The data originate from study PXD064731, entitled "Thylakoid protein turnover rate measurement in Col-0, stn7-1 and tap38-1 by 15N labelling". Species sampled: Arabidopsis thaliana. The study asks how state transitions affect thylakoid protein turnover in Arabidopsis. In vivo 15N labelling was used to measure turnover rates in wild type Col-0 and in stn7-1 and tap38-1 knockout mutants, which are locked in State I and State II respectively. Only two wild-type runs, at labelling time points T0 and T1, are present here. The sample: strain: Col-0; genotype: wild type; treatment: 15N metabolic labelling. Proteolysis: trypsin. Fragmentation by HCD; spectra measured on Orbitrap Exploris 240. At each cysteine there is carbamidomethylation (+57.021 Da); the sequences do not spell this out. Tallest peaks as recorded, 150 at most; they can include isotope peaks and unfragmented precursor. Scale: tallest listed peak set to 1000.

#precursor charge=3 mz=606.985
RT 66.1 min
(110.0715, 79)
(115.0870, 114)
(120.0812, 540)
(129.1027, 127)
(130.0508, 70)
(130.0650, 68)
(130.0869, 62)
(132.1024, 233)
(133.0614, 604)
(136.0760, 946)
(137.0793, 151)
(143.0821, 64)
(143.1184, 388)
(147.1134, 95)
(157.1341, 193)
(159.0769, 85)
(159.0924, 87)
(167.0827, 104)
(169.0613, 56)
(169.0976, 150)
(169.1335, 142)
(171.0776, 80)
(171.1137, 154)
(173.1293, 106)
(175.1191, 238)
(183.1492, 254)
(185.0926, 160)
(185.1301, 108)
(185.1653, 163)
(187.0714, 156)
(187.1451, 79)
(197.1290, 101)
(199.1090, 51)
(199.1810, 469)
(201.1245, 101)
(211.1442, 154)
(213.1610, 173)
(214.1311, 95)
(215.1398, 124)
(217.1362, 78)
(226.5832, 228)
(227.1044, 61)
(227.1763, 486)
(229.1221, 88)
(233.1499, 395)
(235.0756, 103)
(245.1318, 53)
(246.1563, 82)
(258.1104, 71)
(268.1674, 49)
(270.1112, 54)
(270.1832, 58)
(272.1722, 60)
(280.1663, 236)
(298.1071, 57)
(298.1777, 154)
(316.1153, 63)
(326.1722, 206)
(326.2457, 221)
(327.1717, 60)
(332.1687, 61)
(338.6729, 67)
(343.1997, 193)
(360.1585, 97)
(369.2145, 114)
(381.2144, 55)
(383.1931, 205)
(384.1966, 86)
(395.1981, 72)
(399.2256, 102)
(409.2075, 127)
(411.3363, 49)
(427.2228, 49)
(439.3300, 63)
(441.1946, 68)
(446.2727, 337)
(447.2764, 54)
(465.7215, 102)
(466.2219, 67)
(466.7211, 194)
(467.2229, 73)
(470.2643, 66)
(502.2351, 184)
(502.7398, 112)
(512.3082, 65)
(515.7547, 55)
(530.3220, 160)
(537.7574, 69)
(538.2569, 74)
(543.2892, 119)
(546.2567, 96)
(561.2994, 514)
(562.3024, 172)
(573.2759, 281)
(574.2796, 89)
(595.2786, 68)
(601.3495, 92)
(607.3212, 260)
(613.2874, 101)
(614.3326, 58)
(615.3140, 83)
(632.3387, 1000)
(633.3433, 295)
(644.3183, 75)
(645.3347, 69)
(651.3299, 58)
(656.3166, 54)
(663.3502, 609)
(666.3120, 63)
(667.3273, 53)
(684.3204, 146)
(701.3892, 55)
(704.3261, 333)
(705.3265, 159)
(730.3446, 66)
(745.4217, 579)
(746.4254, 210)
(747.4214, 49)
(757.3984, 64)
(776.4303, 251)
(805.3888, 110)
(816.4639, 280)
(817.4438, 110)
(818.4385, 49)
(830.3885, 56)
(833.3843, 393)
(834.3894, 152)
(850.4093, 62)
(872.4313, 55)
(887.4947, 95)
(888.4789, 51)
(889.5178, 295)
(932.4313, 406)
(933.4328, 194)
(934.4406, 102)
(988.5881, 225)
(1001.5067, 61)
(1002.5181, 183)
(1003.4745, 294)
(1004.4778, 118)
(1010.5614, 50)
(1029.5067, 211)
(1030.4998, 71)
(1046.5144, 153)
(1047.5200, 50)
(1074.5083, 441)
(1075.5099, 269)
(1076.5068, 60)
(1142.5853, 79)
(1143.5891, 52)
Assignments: 175.12 [y1+], 246.16 [y2+], 446.27 [y4+], 561.30 [y5+], 632.34 [y6+], 745.42 [y7+], 816.46 [y8+], 887.49 [y9+], 1002.52 [y10+], 214.13 [b2+], 573.28 [b5+], 704.33 [b6+], 409.21 [b7++], 932.43 [b8+], 466.72 [b8++], 1003.47 [b9+], 502.24 [b9++], 1074.51 [b10+], 537.76 [b10++], 543.29 [y5-H2O+], 614.33 [y6-H2O+], 615.31 [y6-NH3+], 1046.51 [a10+], 258.11 [int(DAA)], 360.16 [int(PFD)], 120.08 [imm F], 447.28 [y4+ 13C], 467.22 [b8++ 13C], 502.74 [b9++ 13C], 538.26 [b10++ 13C], 562.30 [y5+ 13C], 574.28 [b5+ 13C], 633.34 [y6+ 13C], 705.33 [b6+ 13C], 746.43 [y7+ 13C], 933.43 [b8+ 13C], 934.44 [b8+ 13C2], 1004.48 [b9+ 13C], 1047.52 [a10+ 13C], 1075.51 [b10+ 13C], 1076.51 [b10+ 13C2]
Peptide matches: {"GRPFDMLDAALADTVAR": "90%"}
Modifications: none | Theoretical neutral mass: 1817.9094 Da | Cleavages seen: 12 of 16
Looks chimeric with: LLVLLPSFGQK (2+, m/z 607.88): 147.11 [y1+], 227.18 [b2+], 326.25 [b3+], 439.33 [b4+], 663.35 [y6+], 776.43 [y7+], 889.52 [y8+], 988.59 [y9+]